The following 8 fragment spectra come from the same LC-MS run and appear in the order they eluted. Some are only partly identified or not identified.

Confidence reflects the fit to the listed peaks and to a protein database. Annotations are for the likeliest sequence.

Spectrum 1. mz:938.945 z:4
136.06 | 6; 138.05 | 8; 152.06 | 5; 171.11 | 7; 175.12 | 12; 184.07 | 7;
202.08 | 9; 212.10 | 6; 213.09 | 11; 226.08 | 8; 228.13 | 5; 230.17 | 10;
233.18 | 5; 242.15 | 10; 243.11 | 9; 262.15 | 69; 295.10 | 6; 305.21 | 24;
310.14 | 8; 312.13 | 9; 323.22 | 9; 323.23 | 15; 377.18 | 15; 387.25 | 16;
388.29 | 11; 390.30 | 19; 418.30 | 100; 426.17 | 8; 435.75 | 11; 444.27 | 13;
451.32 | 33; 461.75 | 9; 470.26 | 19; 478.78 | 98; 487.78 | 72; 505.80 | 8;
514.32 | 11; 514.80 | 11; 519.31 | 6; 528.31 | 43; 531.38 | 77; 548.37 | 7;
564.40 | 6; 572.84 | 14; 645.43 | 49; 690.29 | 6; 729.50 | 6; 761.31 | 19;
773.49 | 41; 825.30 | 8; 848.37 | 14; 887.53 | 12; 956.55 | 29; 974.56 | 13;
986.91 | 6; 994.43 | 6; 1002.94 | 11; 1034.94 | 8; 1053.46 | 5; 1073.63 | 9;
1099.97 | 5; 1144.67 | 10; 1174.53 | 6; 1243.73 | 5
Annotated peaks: y1 +R (175.12); y2 +S (262.15); y3 +D (377.18); y7 (825.30); b1 +(tmtpro)-I (418.30); b2 +I (531.38); b3 +N (645.43); b4 +Q (773.49); b5 +N (887.53); b6 +S (974.56); b7 +V (1073.63); b8 +A (1144.67); b9 +V (1243.73); y7-CH4SO (761.31); y18-H3PO4++ (1034.94); b6-H2O (956.55); a1 (390.30); internal VA (171.11); internal NS-H2O (184.07); internal NS (202.08); internal PD (213.09); internal IN (228.13); internal LQ (242.15); internal NQ (243.11); internal PPD (310.14); intact tag (305.21)
Suggested sequence: (tmtpro)-IINQNSVAVLQTPPDIQS(ph)EHSRDGEM(ox)DDSR picked at isotope +1 40%; (tmtpro)-IINQNSVAVLQTPPDIQSEHS(ph)RDGEM(ox)DDSR picked at isotope +1 30%; (tmtpro)-IINQNSVAVLQT(ph)PPDIQSEHSRDGEM(ox)DDSR picked at isotope +1 20%
The site of the modification is ambiguous.
Observed mass: 3751.751 Da (M+1 peak)

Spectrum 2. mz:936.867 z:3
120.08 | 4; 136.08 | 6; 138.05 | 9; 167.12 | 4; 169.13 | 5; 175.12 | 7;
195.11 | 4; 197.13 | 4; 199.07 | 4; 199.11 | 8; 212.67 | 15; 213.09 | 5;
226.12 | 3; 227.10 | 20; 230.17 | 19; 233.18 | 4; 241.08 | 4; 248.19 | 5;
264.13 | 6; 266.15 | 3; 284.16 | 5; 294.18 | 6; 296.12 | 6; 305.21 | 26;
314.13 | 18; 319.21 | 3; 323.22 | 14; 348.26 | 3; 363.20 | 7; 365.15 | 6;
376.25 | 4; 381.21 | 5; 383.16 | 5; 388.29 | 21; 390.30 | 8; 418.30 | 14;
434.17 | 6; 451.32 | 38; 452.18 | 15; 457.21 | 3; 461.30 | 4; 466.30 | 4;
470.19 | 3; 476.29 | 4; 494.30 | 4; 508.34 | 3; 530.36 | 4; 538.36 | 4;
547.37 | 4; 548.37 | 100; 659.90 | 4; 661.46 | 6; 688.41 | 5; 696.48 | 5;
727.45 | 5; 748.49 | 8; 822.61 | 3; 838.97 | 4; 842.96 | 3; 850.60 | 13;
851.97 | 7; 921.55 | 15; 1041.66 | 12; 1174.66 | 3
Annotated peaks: y1 +K(tmtpro) (451.32); y2 +P (548.37); y3 +L (661.46); y4 +S (748.49); y7 +PPV (1041.66); b1 +(tmtpro)-L (418.30); b2 +K(tmtpro) (850.60); b4++ +PQ (538.36); b6++ +EN (659.90); b7++ +G (688.41); y2-H2O (530.36); a1 (390.30); a2 (822.61); internal PVS-H2O (266.15); internal PVS (284.16); internal PPV (294.18); internal PPVS (381.21); internal PPVSL (494.30); intact tag (305.21)
Suggested sequence: (tmtpro)-LK(tmtpro)PQENGM(ox)EDPPVSLPK(tmtpro) picked at isotope +1 99%
Observed mass: 2807.579 Da (M+1 peak)

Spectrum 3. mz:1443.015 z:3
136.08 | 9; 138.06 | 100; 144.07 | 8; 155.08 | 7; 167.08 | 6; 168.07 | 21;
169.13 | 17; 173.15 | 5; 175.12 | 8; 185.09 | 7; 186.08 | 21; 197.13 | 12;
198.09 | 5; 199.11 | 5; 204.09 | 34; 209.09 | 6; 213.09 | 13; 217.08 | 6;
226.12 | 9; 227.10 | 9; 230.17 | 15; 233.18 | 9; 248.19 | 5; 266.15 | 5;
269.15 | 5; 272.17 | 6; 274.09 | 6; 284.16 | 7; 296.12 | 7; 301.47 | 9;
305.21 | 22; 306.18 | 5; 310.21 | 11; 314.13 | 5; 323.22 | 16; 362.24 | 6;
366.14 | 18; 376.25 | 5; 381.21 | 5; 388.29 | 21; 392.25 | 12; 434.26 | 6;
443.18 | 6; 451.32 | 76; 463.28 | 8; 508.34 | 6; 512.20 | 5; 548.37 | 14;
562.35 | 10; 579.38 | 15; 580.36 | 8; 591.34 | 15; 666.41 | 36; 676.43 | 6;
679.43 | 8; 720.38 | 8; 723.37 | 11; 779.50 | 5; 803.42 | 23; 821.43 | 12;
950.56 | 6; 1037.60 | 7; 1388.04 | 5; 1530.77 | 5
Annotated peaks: y1 +K(tmtpro) (451.32); y2 +Q (579.38); y3 +S (666.41); y4 +I (779.50); y6 +GN (950.56); y7 +S (1037.60); b1 +(tmtpro)-S (392.25); b2 +A (463.28); b3 +Q (591.34); b4 +E (720.38); b5 +T (821.43); y2-NH3 (562.35); b5-H2O (803.42); internal SPV-H2O (266.15); internal SPV (284.16); internal PDT-H2O (296.12); internal PVL (310.21); internal PDT (314.13); internal PDTE (443.18); imm(Y) (136.08); intact tag (305.21)
Suggested sequence: (tmtpro)-SAQETPES(ph)SLAGSPDTESPVLVN(deam)DYEAESGNISQK(tmtpro) picked at isotope +1 50%; (tmtpro)-SAQETPESSLAGS(ph)PDTESPVLVNDYEAESGNISQK(tmtpro) picked at isotope +2 10%; (tmtpro)-SAQETPESSLAGSPDTES(ph)PVLVNDYEAESGNISQK(tmtpro) picked at isotope +2 10%; (tmtpro)-SAQETPES(ph)SLAGSPDTESPVLVNDYEAESGNISQK(tmtpro) picked at isotope +2 5%
Observed mass: 4326.023 Da (M+1 peak)

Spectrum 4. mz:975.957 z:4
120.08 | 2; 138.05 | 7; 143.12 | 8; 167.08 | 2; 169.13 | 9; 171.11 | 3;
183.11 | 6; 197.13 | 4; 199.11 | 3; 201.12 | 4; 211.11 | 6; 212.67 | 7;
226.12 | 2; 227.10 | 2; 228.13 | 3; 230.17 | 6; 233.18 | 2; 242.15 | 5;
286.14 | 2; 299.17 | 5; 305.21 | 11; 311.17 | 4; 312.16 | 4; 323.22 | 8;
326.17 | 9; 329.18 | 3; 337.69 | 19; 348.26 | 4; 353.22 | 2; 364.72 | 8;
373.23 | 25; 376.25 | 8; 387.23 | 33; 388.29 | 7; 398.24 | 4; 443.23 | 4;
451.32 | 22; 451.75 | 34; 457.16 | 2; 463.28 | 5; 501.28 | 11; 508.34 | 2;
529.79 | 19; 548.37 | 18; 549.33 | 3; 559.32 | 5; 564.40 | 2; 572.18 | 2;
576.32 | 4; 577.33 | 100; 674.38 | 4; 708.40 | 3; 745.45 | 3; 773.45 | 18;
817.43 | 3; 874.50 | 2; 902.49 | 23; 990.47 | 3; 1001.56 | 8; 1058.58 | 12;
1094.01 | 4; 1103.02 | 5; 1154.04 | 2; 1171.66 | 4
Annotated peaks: y1 +K(tmtpro) (451.32); y2 +P (548.37); y3 +C(cam) (708.40); b1 +(tmtpro)-A (376.25); b2 +S (463.28); b3 +N (577.33); b4 +P (674.38); b5 +V (773.45); b6 +E (902.49); b7 +V (1001.56); b8 +G (1058.58); b9 +I (1171.66); b3-H2O (559.32); a1 (348.26); a3 (549.33); a5 (745.45); a6 (874.50); internal GI-CO (143.12); internal PV-CO (169.13); internal GI (171.11); internal PV (197.13); internal PE-CO (199.11); internal PE (227.10); internal QV (228.13); internal IQ (242.15); internal EVG (286.14); internal GIQ (299.17); internal NPV (311.17); internal PVE (326.17); internal VGIQ (398.24); internal PEDD (457.16); internal PEDDD (572.18); intact tag (305.21)
Suggested sequence: (tmtpro)-ASNPVEVGIQVT(ph)PEDDDC(cam)LS(ph)TSSRGIC(cam)PK(tmtpro) picked at isotope +1 20%; (tmtpro)-ASNPVEVGIQVT(ph)PEDDDC(cam)LSTSS(ph)RGIC(cam)PK(tmtpro) picked at isotope +1 15%; (tmtpro)-ASNPVEVGIQVT(ph)PEDDDC(cam)LSTS(ph)SRGIC(cam)PK(tmtpro) picked at isotope +1 15%; (tmtpro)-ASNPVEVGIQVT(ph)PEDDDC(cam)LST(ph)SSRGIC(cam)PK(tmtpro) picked at isotope +1 10%
The site of the modification is ambiguous.
Observed mass: 3899.799 Da (M+1 peak)

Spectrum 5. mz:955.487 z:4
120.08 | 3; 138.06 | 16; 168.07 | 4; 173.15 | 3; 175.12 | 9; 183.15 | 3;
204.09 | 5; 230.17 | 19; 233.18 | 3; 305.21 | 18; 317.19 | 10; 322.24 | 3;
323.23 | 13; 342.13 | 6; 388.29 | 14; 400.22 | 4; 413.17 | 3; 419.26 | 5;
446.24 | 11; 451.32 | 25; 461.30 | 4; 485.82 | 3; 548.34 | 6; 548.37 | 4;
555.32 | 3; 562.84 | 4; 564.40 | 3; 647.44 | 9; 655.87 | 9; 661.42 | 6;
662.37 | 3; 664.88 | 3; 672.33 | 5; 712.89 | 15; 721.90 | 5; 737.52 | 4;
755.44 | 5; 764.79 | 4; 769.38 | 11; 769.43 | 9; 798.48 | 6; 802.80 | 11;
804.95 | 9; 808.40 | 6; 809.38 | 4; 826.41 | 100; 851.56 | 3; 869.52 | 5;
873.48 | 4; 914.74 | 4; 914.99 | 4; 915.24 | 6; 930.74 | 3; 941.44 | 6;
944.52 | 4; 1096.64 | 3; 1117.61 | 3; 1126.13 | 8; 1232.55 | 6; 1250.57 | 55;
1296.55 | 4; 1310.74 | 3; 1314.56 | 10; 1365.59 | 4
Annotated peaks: y1 +R (175.12); y3 +AA (317.19); y4 +E (446.24); y6 +PE (672.33); y7 +P (769.38); y8 +G (826.41); y9 +D (941.44); y12 +PM(ox)E (1314.56); b1 +(tmtpro)-N (419.26); b2 +K(tmtpro) (851.56); y8-H2O (808.40); y8-NH3 (809.38); y12-CH4SO (1250.57); y12-H2O (1296.55); y13-CH4SO (1365.59); b5-H3PO4++ (562.84); b7-H3PO4 (1310.74); b7-H3PO4++ (655.87); b8-H3PO4++ (712.89); b9-H3PO4++ (769.43); b10-H3PO4++ (804.95); b11-H3PO4++ (873.48); precursor-H3PO4++++ (930.74); internal K(tmtpro)D (548.34); internal LK(tmtpro)D (661.42); internal HLK(tmtpro)D (798.48); imm(F) (120.08); intact tag (305.21)
Suggested sequence: (tmtpro)-NK(tmtpro)FGS(ph)ADNIAHLK(tmtpro)DPM(ox)EDGPPEEAAR picked at isotope +1 90%; (tmtpro)-NK(tmtpro)FGS(ph)ADNIAHLK(tmtpro)DP(ox)MEDGPPEEAAR picked at isotope +1 5%
The site of the modification is ambiguous.
Observed mass: 3817.919 Da (M+1 peak)

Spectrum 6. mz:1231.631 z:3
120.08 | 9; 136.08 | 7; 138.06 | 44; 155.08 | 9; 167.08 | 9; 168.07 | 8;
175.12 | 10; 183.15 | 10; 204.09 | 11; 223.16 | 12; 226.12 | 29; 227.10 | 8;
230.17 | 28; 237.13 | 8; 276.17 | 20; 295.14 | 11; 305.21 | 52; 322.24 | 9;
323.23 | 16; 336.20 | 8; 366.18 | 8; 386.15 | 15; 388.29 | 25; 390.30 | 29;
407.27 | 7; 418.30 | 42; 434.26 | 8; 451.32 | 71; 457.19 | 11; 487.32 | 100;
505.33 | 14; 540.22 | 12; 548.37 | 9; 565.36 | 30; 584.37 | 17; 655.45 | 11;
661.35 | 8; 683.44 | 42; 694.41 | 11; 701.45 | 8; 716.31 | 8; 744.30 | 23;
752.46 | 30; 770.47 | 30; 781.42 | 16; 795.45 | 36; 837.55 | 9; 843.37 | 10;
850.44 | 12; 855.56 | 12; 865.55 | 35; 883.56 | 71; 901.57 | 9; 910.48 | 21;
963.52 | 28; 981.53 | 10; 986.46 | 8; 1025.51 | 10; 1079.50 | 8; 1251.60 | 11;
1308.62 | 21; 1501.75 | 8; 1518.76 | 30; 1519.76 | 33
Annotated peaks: y1 +K(tmtpro) (451.32); y2 +N (565.36); y3 +E (694.41); y4 +T (795.45); y5 +D (910.48); y6 +D (1025.51); y8 +PE (1251.60); y9 +G (1308.62); y11 +PI (1518.76); b1 +(tmtpro)-I (418.30); b4 +S(ph)PV (781.42); b6 +SL (981.53); y11-NH3 (1501.75); b2-H3PO4 (487.32); b3-H3PO4 (584.37); b4-H3PO4 (683.44); b5-H3PO4 (770.47); b5-H2O (850.44); b6-H3PO4 (883.56); b6-H2O (963.52); a1 (390.30); internal GP (155.08); internal PQ (226.12); internal PE (227.10); internal VH (237.13); internal VVH (336.20); internal PQC(cam) (386.15); internal PQC(cam)A (457.19); intact tag (305.21); y11 M+1 (1519.76)
Suggested sequence: (tmtpro)-IS(ph)PVSLPQC(cam)ATGEVVHIPIGPEDDTENK(tmtpro) picked at isotope +2 99%
Observed mass: 3691.871 Da (M+2 peak)

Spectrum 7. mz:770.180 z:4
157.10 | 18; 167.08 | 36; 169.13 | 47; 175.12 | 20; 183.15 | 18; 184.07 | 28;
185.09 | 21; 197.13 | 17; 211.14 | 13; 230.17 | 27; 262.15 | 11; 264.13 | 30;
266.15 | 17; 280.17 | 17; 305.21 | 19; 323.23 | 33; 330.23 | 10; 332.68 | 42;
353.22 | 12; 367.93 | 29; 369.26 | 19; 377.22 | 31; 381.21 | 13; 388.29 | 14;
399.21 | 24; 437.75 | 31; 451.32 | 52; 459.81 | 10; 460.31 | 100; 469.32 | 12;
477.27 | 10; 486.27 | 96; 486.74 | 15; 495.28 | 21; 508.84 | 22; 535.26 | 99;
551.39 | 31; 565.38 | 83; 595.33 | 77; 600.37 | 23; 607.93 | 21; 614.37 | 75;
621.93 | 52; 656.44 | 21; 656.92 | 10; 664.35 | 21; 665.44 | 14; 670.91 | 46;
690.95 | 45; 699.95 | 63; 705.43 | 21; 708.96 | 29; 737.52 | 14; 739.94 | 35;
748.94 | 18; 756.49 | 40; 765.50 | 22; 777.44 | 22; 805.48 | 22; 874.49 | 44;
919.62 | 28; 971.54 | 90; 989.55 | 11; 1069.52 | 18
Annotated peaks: y1 +R (175.12); y2 +S (262.15); y3 +H (399.21); y5 +PV (595.33); y8++ +PLS(ph) (486.74); y9 +P (1069.52); y9++ (535.26); b1 +(tmtpro)-K(tmtpro) (737.52); b1++ (369.26); b5++ (614.37); b6++ +I (670.91); y6-H3PO4 (664.35); y6-H3PO4++ (332.68); y7-H3PO4 (777.44); y8-H3PO4 (874.49); y8-H3PO4++ (437.75); y9-H3PO4 (971.54); y9-H3PO4++ (486.27); b3-H3PO4 (919.62); b3-H3PO4++ (460.31); b4-H3PO4++ (508.84); b5-H3PO4++ (565.38); b6-H3PO4++ (621.93); b7-H3PO4++ (665.44); b7-H2O++ (705.43); b8-H3PO4++ (708.96); b8-H2O++ (748.94); b9-H3PO4++ (765.50); b9-H2O++ (805.48); internal PS-CO (157.10); internal PS-H2O (167.08); internal PV-CO (169.13); internal PL-CO (183.15); internal PS (185.09); internal PV (197.13); internal PL (211.14); internal PSPV (381.21); intact tag (305.21)
Suggested sequence: (tmtpro)-K(tmtpro)LS(ph)PLISSLPSPVPPLS(ph)PVHSR picked at isotope +1 99%
Observed mass: 3076.691 Da (M+1 peak)

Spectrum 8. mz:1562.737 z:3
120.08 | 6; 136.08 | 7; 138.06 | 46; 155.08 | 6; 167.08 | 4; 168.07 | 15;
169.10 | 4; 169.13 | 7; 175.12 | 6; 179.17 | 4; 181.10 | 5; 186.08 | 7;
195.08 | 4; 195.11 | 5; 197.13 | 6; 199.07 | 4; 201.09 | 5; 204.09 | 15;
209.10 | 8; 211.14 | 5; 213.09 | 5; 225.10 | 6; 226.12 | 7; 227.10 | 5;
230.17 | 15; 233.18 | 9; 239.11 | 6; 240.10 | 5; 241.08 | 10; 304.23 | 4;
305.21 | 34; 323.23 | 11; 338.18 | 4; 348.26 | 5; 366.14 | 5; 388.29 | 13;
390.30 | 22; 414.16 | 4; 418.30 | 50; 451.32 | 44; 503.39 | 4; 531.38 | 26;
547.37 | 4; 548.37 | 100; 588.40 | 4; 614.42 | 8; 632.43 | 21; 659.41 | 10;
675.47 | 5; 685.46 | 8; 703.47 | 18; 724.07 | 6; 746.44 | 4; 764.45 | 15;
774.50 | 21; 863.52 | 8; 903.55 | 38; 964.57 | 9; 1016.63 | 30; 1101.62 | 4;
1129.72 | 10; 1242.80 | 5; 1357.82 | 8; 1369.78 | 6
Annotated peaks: y1 +K(tmtpro) (451.32); y2 +P (548.37); y4 +SE (764.45); y5 +V (863.52); y6 +T (964.57); y7 +H (1101.62); b1 +(tmtpro)-L (418.30); b2 +L (531.38); b3 +T (632.43); b4 +A (703.47); b5 +A (774.50); b6 +E (903.55); b7 +L (1016.63); b8 +L (1129.72); b9 +L (1242.80); b10 +D (1357.82); y3-H2O (659.41); y4-H2O (746.44); b3-H2O (614.42); b4-H2O (685.46); a1 (390.30); a2 (503.39); a4 (675.47); internal PV-CO (169.13); internal PV (197.13); internal AE (201.09); internal AH (209.10); internal EP (227.10); internal HT (239.11); internal HTV (338.18); imm(Y) (136.08); intact tag (305.21)
Suggested sequence: (tmtpro)-LLTAAELLLDYDTGS(ph)EEAEEGAES(ph)SQEPVAHTVSEPK(tmtpro) picked at isotope +2 15%; (tmtpro)-LLTAAELLLDYDTGSEEAEEGAES(ph)S(ph)QEPVAHTVSEPK(tmtpro) picked at isotope +2 15%; (tmtpro)-LLTAAELLLDYDTGS(ph)EEAEEGAESS(ph)QEPVAHTVSEPK(tmtpro) picked at isotope +2 10%; (tmtpro)-LLTAAELLLDYDT(ph)GSEEAEEGAES(ph)SQEPVAHTVSEPK(tmtpro) picked at isotope +2 10%
The site of the modification is ambiguous.
Observed mass: 4685.189 Da (M+2 peak)

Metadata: Sample: Mus musculus. Experimental condition: run type: fraction series; material: leukemia cells from xenograft; health: CRLF2-rearranged Ph-like B-cell acute lymphoblastic leukemia; treatment: ruxolitinib in vivo; extract: TiO2 phosphopeptide enrichment; mixed channels: ruxolitinib 0, 3, 7, 28, 56 days in two xenograft models; fraction: 18. For digestion, trypsin was used. Which instrument and fragmentation? Q Exactive HF and HCD.